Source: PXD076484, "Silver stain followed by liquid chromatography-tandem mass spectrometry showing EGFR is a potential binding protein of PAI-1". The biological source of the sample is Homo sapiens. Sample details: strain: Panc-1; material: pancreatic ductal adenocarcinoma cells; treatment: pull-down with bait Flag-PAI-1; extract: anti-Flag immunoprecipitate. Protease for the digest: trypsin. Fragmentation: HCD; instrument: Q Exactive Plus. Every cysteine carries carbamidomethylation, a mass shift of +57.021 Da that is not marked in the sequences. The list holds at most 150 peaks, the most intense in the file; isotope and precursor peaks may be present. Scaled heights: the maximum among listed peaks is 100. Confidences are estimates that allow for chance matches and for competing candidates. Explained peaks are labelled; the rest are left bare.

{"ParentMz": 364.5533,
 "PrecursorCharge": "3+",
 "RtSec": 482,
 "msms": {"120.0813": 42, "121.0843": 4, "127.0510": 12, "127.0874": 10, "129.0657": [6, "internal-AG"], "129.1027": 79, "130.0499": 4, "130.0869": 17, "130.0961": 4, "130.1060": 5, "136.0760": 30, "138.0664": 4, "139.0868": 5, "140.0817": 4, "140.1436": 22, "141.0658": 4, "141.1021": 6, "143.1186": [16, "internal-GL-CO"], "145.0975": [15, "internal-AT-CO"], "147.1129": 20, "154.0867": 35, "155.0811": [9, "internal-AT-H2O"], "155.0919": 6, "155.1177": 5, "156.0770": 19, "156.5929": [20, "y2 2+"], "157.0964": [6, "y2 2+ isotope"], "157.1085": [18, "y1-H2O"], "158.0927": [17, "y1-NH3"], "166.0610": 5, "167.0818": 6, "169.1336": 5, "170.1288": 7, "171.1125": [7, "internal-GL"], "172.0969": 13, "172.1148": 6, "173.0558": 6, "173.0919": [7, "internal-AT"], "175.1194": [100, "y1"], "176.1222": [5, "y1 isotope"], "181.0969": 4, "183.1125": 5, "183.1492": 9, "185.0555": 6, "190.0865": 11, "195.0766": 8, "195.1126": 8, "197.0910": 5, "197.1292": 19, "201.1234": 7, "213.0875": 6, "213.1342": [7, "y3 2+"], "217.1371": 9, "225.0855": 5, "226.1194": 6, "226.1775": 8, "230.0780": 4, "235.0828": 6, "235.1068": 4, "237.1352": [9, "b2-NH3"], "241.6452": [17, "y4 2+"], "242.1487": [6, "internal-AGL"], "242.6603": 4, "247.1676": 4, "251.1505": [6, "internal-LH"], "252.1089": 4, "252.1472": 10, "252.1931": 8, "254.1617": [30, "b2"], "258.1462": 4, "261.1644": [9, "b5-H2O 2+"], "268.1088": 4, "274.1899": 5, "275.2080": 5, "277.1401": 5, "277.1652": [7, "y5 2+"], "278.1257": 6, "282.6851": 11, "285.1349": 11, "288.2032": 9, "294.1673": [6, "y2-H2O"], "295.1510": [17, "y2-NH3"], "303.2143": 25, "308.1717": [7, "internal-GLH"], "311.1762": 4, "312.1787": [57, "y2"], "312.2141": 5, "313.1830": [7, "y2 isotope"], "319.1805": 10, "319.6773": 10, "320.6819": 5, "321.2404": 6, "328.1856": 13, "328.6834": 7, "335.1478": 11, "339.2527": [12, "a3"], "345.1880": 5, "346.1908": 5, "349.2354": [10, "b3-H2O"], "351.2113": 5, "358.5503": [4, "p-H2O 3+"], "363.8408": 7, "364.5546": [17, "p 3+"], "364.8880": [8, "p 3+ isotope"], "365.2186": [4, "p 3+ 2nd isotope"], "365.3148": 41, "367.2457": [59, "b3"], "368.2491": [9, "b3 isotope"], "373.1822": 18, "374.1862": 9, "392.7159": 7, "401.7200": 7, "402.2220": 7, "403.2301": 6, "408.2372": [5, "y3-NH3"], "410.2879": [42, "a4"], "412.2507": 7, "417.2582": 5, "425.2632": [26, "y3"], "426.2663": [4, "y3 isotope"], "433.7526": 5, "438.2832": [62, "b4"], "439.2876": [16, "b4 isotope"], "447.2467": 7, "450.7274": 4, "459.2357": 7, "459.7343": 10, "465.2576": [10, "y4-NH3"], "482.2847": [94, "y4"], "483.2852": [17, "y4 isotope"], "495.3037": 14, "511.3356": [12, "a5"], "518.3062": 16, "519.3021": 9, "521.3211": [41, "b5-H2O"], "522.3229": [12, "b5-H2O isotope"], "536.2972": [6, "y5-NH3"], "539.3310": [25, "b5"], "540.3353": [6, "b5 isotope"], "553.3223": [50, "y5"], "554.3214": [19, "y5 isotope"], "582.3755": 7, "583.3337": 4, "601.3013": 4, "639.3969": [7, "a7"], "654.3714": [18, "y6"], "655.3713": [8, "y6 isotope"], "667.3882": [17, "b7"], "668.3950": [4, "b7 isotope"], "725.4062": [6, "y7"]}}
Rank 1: RPIATAGLHR
Match probability: 0.99
Modifications: none; Elemental formula: C47H82N18O12; Theoretical neutral mass: 1090.6360 Da; Mass error: +1.9 ppm; Cleavages seen: 8 of 9; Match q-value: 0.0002; Measured neutral mass: 1090.638 Da; Residues the ladder does not order: R1-P2